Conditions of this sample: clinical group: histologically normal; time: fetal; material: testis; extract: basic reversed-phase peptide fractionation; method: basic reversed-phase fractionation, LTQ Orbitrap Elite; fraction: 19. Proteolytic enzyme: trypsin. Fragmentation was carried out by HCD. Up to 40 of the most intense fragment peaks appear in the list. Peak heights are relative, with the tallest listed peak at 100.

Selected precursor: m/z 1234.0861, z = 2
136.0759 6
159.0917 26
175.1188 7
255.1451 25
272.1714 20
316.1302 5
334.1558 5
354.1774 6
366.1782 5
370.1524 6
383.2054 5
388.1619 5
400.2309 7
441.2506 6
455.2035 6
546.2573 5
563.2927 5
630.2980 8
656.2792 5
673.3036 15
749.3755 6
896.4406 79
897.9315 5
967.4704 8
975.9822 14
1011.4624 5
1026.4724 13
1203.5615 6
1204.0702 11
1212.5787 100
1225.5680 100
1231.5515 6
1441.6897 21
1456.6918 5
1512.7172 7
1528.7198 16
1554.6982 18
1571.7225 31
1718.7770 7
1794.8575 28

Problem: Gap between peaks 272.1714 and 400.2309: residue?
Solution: With a residue mass of 128.0586, glutamine (Q) matches the gap of 128.0595.

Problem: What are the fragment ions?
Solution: 175.1188 y1, 272.1714 y2, 400.2309 y3, 563.2927 y4, 749.3755 y5, 896.4406 y6, 1011.4624 y7, 1231.5515 y9, 1441.6897 y11, 1512.7172 y12, 1794.8575 y16, 897.9315 y16^2, 975.9822 y17^2, 388.1619 b3, 673.3036 b5, 1026.4724 b10, 1456.6918 b14, 1571.7225 b15, 1718.7770 b16, 255.1451 y2-17, 383.2054 y3-17, 967.4704 y17-17^2, 370.1524 b3-18, 656.2792 b5-17, 1554.6982 b15-17, 1225.5680 prec-17^2, 316.1302 internal WE, 334.1558 internal FW, 354.1774 internal PGGAA, 546.2573 internal PLGYD, 136.0759 immonium Y, 159.0917 immonium W

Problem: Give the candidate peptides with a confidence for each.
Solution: [+43.0058]-GTWERPGGAAPLGYDFWYQPR - firm